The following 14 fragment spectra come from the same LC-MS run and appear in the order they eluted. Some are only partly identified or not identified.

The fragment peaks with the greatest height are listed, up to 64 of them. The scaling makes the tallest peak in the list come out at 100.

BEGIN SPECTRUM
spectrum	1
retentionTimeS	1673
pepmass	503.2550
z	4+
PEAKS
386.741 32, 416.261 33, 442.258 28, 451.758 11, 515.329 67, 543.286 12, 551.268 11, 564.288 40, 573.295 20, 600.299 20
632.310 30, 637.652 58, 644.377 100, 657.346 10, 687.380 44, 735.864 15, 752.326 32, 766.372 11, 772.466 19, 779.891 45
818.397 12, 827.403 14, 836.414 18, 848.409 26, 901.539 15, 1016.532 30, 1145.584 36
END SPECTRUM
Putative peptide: VNTHAS[+27.9949]NLEDEKEVLQR (75%) / VNT[+27.9949]HASNLEDEKEVLQR (5%)
The site of the modification is ambiguous.
Fragment assignments (top candidate):
644.377: y5
515.329: y4
637.652: y16+++
779.891: y13++
564.288: y9-H2O++
1145.584: y9
416.261: y3
386.741: y6++
752.326: b7
1016.532: y8
442.258: y7-H2O++
848.409: y14++
573.295: y9++
772.466: y6
735.864: y12-NH3++

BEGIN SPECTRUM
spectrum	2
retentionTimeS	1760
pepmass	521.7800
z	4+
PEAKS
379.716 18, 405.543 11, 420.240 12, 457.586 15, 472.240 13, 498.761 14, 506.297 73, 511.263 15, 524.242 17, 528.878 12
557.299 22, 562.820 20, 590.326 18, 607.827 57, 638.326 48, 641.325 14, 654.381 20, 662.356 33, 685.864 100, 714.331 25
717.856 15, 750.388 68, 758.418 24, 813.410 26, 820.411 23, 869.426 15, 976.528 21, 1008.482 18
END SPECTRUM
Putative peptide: VKDELEGVTHELK[+57.0215]ESSVK (25%)
Fragment assignments:
685.864: y12++
750.388: y13++
607.827: y10++
662.356: y17+++
557.299: y9++
976.528: y8
457.586: y12+++
472.240: b4
420.240: y4
405.543: y10+++

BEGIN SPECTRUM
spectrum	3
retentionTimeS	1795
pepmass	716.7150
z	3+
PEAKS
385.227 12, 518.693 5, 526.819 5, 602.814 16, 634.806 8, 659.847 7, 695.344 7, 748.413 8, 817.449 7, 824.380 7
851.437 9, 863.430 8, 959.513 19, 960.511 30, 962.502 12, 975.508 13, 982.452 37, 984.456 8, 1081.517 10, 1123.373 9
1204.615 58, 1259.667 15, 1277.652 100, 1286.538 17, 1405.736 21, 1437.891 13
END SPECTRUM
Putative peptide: TETALVQKPVVGTESNIAM[+31.9898]K (35%)
Fragment assignments:
1277.652: y12
982.452: y9
1405.736: y13
959.513: y18++
1081.517: y10
824.380: y7
695.344: y6

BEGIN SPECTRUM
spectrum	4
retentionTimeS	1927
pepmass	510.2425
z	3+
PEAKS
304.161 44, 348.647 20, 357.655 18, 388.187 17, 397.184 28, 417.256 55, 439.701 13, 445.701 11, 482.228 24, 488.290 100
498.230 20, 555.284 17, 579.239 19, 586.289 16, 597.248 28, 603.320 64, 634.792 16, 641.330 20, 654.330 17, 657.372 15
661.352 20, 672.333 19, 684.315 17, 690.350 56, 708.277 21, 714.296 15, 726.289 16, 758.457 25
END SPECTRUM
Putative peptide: EISKDEISDALER plus an aluminium ion in place of three protons (+23.958 Da), site not determined (90%)
Fragment assignments:
488.290: y4
603.320: y5
690.350: y6
417.256: y3
304.161: y2
597.248: b5
482.228: b4
708.277: b6-H2O
579.239: b5-H2O
672.333: y6-H2O
726.289: b6
586.289: y5-NH3

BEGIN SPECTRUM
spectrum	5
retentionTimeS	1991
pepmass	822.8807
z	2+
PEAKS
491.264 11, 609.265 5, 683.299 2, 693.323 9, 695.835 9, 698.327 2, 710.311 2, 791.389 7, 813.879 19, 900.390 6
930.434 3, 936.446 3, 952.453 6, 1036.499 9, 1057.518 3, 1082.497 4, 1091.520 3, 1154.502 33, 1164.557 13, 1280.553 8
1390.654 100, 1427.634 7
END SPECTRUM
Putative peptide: H[+15.9949]TPEGATLESDWSAK (75%)
Fragment assignments:
1390.654: y13
1154.502: b11
813.879: prec-H2O++
1164.557: y11
491.264: y4
1036.499: y9
695.835: y13++
693.323: y6
609.265: b6
710.311: b7

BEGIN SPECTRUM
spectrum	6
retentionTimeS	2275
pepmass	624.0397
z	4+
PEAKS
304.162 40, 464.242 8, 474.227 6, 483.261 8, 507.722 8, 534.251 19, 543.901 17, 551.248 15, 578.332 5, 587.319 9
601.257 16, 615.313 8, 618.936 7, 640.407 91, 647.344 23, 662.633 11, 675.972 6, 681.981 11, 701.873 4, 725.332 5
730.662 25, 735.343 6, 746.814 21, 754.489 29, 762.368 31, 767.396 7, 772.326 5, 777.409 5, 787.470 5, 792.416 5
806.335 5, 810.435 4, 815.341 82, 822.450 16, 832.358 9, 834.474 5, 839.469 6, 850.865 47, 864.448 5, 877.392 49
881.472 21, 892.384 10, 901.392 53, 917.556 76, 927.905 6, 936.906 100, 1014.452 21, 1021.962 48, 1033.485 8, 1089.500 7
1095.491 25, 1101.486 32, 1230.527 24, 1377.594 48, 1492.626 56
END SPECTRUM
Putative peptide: IW[+3.9949]FGIATAHDFESHDDITEER (85%)
Monoisotopic mass: 2492.1244 Da; Precursor error: +2.1 ppm; Cleavages seen: 17 of 20; Order not fixed by the main ion series: I1-W2, T18-E19, E20-R21
Fragment assignments:
936.906: y16++
815.341: y13++
1492.626: y12
901.392: y15++
877.392: y7
1021.962: y18++
1377.594: y11
850.865: y14++
304.162: b2
1101.486: y9
762.368: y6
730.662: b19+++
1095.491: b19++
1230.527: y10
647.344: y5
1014.452: y8
746.814: y12++
534.251: y4
543.901: y13+++
601.257: y15+++
551.248: y9++
662.633: y17+++
892.384: y15-H2O++
507.722: y8++
927.905: y16-H2O++
864.448: b8
806.335: y13-H2O++

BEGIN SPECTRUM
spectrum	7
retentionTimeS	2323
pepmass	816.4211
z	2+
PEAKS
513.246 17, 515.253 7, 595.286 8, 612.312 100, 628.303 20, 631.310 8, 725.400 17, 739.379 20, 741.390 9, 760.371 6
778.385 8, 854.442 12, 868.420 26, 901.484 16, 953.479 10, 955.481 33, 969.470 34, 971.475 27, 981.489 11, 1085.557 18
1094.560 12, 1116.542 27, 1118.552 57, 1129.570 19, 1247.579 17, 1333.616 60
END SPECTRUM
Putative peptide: unassigned

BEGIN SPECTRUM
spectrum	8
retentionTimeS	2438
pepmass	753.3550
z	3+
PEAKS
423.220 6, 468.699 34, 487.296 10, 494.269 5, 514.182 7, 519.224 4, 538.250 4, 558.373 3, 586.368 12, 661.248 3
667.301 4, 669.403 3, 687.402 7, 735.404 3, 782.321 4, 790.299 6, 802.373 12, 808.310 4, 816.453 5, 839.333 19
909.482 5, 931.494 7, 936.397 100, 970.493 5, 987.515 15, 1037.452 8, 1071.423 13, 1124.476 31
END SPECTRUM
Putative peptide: PLIYVTENGFSTPGDEDFEK (99%)
Monoisotopic mass: 2257.0427 Da; Precursor error: +0.2 ppm; Cleavages seen: 13 of 19; Order not fixed by the main ion series: P1-Y4, N8-G9, F18-K20
Fragment assignments:
936.397: y8
468.699: y8++
1124.476: y10
839.333: y7
987.515: b9
586.368: b5
487.296: b4
1037.452: y9
514.182: internal PGDED
687.402: b6
423.220: y3
970.493: b9-NH3
816.453: b7
538.250: y4
519.224: y9++
667.301: y5
782.321: y6
669.403: b6-H2O
661.248: internal PGDEDF

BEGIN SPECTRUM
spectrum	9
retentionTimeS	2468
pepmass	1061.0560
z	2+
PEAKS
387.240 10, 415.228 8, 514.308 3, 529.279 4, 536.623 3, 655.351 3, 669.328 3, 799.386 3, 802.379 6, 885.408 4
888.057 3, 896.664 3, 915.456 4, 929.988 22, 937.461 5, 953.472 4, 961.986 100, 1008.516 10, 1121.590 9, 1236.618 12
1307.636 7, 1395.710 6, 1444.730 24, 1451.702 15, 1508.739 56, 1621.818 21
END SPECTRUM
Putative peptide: VVPGFLGGSADLAS[+27.9949]SNM[+15.9949]TLLK (15%) / VVPGFLGGSADLASS[+27.9949]NM[+15.9949]TLLK (15%) / VVPGFLGGSADLASSNM[+15.9949]T[+27.9949]LLK (5%)
The site of the modification is ambiguous.
Fragment assignments (top candidate):
961.986: y19++
1508.739: y15
1444.730: y15-CH4SO
929.988: y19-CH4SO++
1621.818: y16
1451.702: y14
1236.618: y11
1008.516: y9
1121.590: y10
1307.636: y12
937.461: y8
529.279: internal PGFLGG
953.472: y19-NH3++

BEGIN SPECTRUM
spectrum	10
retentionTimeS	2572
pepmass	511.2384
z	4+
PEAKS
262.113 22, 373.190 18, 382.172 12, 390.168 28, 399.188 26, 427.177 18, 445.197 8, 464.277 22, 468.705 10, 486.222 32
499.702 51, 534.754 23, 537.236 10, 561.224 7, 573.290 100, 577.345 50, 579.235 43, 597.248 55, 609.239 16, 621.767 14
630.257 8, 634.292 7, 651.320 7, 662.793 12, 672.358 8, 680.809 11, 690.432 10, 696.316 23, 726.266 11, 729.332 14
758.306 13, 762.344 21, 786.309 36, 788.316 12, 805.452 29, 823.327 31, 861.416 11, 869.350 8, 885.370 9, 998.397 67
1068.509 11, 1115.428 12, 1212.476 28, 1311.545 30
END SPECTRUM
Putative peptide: unassigned

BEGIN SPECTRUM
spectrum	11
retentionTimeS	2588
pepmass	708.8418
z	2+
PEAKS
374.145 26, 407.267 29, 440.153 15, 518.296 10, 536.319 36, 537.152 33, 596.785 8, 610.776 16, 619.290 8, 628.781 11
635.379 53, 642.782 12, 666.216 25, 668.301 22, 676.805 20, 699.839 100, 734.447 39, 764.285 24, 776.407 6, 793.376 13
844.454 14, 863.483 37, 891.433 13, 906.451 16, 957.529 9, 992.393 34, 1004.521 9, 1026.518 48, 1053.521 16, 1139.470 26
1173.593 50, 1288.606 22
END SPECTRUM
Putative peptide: QDFM[+31.9898]EVVEFLK (90%)
Monoisotopic mass: 1415.6643 Da; Precursor error: +3.4 ppm; Cleavages seen: 7 of 10; Order not fixed by the main ion series: V7-E8, F9-K11
Fragment assignments:
699.839: prec-H2O++
635.379: y5
1173.593: y9
1026.518: y8
734.447: y6
863.483: y7
992.393: b8-H2O
407.267: y3
1139.470: b9-H2O
666.216: b5-NH3
764.285: b6-H2O
1288.606: y10
440.153: internal FM[+31.9898]E
518.296: y4-H2O

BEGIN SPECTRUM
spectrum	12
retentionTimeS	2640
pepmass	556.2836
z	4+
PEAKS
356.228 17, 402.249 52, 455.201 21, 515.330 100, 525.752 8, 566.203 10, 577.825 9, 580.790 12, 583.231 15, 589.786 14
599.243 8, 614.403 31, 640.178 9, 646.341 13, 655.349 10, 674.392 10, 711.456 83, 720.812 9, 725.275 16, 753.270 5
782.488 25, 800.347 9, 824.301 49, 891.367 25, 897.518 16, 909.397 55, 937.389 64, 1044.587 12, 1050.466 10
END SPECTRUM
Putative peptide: ALGEAQDDILQFDAPVLINR with an aluminium ion in place of three protons (+23.958 Da) (unlocalised) (90%)
Fragment assignments:
515.330: y4
711.456: y6
937.389: b9
909.397: a9
402.249: y3
824.301: b8
614.403: y5
782.488: y7
356.228: y6++
897.518: y8
1044.587: y9
1050.466: b10
577.825: y10-H2O++

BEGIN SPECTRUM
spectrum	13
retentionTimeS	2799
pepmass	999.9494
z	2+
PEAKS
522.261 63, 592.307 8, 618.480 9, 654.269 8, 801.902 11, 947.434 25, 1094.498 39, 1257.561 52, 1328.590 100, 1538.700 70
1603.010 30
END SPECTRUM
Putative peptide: DSSGNPIAYFYFDPYSR (90%)
Monoisotopic mass: 1997.8796 Da; Precursor error: +2.3 ppm; Cleavages seen: 5 of 16; Order not fixed by the main ion series: D1-I7, Y11-D13, P14-R17
Fragment assignments:
1328.590: y10
522.261: y4
1257.561: y9
1094.498: y8
947.434: y7
654.269: b7-NH3

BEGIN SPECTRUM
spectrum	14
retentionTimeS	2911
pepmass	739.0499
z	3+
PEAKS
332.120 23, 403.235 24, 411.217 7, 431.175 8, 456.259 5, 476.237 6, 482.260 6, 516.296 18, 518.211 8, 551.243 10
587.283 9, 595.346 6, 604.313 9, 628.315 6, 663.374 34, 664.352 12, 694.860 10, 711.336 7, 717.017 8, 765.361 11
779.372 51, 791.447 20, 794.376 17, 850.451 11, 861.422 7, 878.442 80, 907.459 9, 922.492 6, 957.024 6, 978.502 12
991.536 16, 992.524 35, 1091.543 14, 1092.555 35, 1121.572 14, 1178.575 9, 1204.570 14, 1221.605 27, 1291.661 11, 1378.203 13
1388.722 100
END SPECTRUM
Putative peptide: DTDVSPIVPALEAIW[+3.9949]QNSAGK (40%)
Fragment assignments:
1388.722: y13
794.376: y7
978.502: y9
1291.661: y12
694.860: y13++
907.459: y8
587.283: y6-NH3
604.313: y6
431.175: b4
518.211: b5
595.346: internal PALEAI
482.260: internal PALEA

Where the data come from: This sample is of Arabidopsis thaliana origin. The protease here was trypsin. The spectra were recorded on Q Exactive.